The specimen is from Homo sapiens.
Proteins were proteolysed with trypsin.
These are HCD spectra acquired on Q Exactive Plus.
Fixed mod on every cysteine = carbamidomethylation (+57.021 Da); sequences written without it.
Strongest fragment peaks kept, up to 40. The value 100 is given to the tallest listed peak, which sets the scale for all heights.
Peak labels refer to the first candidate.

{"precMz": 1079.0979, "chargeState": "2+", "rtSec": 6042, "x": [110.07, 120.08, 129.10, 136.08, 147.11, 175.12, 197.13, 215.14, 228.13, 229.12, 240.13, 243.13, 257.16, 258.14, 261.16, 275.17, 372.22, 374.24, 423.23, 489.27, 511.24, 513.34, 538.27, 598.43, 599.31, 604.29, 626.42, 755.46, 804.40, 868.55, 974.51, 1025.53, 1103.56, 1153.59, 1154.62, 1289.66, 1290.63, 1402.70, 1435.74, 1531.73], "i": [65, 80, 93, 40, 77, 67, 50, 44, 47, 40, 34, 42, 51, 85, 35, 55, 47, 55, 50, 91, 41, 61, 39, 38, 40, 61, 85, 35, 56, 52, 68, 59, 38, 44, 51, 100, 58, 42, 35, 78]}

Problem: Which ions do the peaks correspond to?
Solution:
- 147.11: y1
- 275.17: y2
- 374.24: y3
- 489.27: y4
- 604.29: y5
- 804.40: y7
- 974.51: y9
- 1103.56: y10
- 1289.66: y11
- 1402.70: y12
- 1531.73: y13
- 513.34: b5
- 626.42: b6
- 755.46: b7
- 868.55: b8
- 129.10: y1-H2O
- 257.16: y2-H2O
- 258.14: y2-NH3
- 598.43: a6
- 197.13: internal LT-H2O
- 215.14: internal LT
- 228.13: internal VQ
- 243.13: internal IE

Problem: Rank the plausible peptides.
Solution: KGLTLIELWEGLTVDDVQK (99%)

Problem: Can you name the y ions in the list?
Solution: y1, y2, y3, y4, y5, y7, y9, y10, y11, y12 and y13.

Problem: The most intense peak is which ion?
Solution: m/z 1289.66 represents y11, namely the last 11 residues (WEGLTVDDVQK), charge 1+.